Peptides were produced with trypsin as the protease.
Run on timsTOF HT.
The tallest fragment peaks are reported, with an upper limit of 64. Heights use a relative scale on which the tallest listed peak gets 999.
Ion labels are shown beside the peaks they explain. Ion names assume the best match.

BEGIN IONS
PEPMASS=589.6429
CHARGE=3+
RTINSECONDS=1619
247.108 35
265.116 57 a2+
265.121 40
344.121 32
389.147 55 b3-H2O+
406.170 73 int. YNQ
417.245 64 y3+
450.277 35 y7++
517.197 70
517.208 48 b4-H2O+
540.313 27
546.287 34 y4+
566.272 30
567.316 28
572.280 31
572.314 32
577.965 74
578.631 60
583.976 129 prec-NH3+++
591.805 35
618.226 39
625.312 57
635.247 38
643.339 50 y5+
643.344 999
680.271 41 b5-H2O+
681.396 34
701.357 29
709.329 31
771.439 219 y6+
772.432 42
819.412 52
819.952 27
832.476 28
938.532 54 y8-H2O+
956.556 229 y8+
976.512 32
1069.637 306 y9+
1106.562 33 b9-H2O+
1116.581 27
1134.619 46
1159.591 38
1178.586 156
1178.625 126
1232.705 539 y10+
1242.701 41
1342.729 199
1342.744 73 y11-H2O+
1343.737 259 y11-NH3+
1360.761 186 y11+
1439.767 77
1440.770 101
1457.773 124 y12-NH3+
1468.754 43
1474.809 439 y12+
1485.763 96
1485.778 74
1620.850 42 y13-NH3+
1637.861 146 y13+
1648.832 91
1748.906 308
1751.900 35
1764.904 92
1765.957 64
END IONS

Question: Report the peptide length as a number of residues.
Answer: It has 14 residues.

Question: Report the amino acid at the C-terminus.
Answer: R (arginine).

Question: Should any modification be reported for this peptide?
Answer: No, none.

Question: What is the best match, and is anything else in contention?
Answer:
  EYNQYLGKKPEIER (prob. 0.99)

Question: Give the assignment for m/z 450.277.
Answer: Peak at m/z 450.277, assigned y7++: the last 7 residues (KKPEIER), charge 2+.

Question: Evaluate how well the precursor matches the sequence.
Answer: The calculated m/z comes out at 589.6406, for an error of +3.9 ppm.

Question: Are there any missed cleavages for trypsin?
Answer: Missed after K8; count 1.